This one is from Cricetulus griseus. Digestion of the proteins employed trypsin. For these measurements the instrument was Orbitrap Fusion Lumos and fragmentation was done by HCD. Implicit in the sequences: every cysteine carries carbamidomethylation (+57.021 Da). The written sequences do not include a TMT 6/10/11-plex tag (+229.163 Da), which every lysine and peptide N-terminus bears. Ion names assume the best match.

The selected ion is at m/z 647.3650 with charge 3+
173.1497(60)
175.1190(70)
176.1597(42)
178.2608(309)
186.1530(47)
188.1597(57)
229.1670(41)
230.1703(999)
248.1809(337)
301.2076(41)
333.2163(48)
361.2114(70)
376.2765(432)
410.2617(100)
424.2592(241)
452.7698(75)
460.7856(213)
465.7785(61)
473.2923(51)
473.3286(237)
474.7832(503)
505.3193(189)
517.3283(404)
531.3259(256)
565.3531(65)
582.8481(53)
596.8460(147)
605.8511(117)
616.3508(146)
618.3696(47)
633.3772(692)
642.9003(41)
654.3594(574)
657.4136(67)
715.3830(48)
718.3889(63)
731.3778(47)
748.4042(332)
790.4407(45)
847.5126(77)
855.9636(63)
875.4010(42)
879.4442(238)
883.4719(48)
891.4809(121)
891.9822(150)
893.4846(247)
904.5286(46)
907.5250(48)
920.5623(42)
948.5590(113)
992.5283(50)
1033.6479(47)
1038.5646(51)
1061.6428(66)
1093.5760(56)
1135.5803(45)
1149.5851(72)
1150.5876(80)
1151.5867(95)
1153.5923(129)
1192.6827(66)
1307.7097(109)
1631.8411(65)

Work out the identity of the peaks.
y1 +K 376.28
y2 +E 505.32
y3 +Q 633.38
y4 +N[Deamidated] 748.40
y5 +M 879.44
y6 +I 992.53
y7 +T 1093.58
y9²⁺ +KE 790.44
b1 +M 361.21
b3 +KE 847.51
b3²⁺ 424.26
b4 +T 948.56
b4²⁺ 474.78
b5 +I 1061.64
b5²⁺ 531.33
b6 +M 1192.68
b6²⁺ 596.85
b7 +N[Deamidated] 1307.71
b7²⁺ 654.36
b8²⁺ +Q 718.39
y3-NH3 616.35
y4-NH3 731.38
b4-H2O²⁺ 465.78
a1 333.22
a4 920.56
a5 1033.65
cleaved tag 230.17

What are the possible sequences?
MKETIMN[Deamidated]QEK [near certain, 99%]

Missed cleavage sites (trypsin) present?
1, located after K2.

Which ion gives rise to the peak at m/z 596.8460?
That peak, m/z 596.8460, is b6²⁺: the first 6 residues (MKETIM), charge 2+.

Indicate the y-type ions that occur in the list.
y1, y2, y3, y4, y5, y6, y7 and y9.

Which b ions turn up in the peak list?
b1, b3, b4, b5, b6, b7 and b8.